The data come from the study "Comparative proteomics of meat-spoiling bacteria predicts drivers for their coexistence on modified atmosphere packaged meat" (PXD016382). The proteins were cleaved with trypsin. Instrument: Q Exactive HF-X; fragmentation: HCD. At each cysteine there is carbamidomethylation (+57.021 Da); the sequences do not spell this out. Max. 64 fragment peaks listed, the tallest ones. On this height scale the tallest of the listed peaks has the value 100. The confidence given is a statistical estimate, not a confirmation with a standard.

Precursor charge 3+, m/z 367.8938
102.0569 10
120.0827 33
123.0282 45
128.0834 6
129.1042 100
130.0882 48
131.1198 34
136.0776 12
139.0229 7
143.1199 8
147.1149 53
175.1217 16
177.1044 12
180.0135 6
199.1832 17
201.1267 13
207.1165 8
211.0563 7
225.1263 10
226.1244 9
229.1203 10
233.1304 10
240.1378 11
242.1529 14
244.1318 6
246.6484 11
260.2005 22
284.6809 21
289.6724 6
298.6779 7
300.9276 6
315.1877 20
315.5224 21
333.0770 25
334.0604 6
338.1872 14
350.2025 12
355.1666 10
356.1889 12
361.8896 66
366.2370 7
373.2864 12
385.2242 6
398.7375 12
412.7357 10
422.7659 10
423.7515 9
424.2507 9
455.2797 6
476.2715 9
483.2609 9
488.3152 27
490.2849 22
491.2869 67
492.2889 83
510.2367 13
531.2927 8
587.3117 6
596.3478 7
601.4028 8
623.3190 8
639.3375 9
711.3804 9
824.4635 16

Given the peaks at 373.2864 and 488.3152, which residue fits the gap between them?
Gap: 115.0288 | Match: aspartate (D) | Residue mass: 115.0269

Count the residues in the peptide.
The peptide is 9 residues long.

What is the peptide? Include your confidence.
EKDKLDLLK, 0.99

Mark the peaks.
102.0569 (a1), 129.1042 (y1-H2O), 130.0882 (y1-NH3), 147.1149 (y1), 240.1378 (b2-H2O), 260.2005 (y2), 298.6779 (b5-H2O++), 355.1666 (b3-H2O), 356.1889 (b6-H2O++), 361.8896 (precursor-H2O+++), 373.2864 (y3), 412.7357 (b7-H2O++), 422.7659 (y7++), 483.2609 (b4-H2O), 488.3152 (y4), 596.3478 (b5-H2O), 601.4028 (y5), 711.3804 (b6-H2O), 824.4635 (b7-H2O)

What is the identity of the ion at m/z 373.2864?
The peak at m/z 373.2864 is assigned to y3, which represents the last 3 residues (LLK), charge 1+.

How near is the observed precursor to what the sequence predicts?
That is an error of +14.0 ppm, since the calculated m/z is 367.8887.

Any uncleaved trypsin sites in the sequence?
Yes: after K2 and K4 (2 in all).